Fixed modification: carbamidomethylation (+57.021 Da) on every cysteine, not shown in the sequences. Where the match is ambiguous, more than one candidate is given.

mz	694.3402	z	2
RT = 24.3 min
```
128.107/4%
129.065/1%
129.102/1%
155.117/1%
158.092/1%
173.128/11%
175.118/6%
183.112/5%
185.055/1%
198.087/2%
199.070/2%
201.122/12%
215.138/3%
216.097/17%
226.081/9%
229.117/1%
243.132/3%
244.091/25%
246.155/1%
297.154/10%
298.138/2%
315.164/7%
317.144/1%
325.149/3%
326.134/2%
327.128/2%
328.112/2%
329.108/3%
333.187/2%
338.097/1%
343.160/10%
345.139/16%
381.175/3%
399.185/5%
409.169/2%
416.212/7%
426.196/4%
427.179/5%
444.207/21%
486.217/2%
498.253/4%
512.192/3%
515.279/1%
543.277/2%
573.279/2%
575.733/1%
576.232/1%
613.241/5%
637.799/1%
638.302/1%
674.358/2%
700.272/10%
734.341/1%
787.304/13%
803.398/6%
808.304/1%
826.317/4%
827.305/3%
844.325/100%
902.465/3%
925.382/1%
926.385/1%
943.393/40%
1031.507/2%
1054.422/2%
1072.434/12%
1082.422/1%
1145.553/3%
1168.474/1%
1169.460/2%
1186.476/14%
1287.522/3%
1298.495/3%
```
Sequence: LENEVENEQKR
Assignment confidence: probable, 90%
Mods: none
Chemical formula: C56H94N18O23
Calculated mass: 1386.6739 Da
Mass error: -5.8 ppm
Intensity explained: 7%
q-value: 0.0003
Measured neutral mass: 1386.666 Da
Cleavage: one end was not made by the enzyme
Residues the ladder does not order: N7-K10
Peaks accounted for: 158.092 (y1-NH3), 175.118 (y1), 215.138 (a2), 243.132 (b2), 486.217 (b4), 573.279 (y9 2+), 637.799 (y10 2+), 638.302 (y10 2+ 13C), 674.358 (y5), 803.398 (y6), 902.465 (y7), 1031.507 (y8), 1145.553 (y9)

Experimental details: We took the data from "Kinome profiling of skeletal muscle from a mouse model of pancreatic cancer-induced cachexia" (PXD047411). The analysed material came from Mus musculus. Recorded for this sample: strain: C57BL/6J; material: quadriceps muscle; extract: multiplexed kinase inhibitor bead enrichment. Digested with trypsin. The measurements used Q Exactive HF as the mass spectrometer and HCD for fragmentation.